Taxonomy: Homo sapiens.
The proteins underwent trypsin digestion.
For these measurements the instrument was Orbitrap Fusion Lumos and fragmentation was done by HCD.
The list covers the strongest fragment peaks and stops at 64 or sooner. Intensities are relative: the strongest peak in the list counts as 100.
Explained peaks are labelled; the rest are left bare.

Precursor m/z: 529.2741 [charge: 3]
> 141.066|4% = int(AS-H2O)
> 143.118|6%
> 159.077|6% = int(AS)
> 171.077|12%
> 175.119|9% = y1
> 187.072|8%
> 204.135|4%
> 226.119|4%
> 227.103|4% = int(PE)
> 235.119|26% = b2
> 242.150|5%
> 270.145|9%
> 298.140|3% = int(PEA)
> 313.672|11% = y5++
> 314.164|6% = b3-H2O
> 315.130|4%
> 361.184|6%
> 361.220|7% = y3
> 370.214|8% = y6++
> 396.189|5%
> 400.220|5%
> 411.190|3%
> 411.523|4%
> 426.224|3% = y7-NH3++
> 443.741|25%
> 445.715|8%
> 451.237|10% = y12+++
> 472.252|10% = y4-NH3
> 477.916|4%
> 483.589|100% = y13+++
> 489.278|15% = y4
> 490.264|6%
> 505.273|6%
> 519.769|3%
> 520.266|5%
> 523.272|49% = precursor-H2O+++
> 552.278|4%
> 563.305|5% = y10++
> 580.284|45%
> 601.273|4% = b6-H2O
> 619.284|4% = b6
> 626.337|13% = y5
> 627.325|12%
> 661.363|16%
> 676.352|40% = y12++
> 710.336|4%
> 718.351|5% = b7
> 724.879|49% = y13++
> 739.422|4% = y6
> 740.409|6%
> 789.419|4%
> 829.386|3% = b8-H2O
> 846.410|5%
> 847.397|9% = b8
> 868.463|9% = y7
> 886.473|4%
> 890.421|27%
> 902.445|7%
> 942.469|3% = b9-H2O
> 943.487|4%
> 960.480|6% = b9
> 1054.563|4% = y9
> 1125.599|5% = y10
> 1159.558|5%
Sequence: HPPEASVQ(+0.98)IHQVSR
Conf.: secure, 99%
PTMs: deamidation on Q8
Chemical formula: C68H108N22O22
Mass error: -0.2 ppm
Bond coverage: 11 of 13
Protein: Latent-transforming growth factor beta-binding protein 1 (LTBP1, Q14766)
Position in protein: 489-502
Taxon: Homo sapiens
Observed mass: 1584.800 Da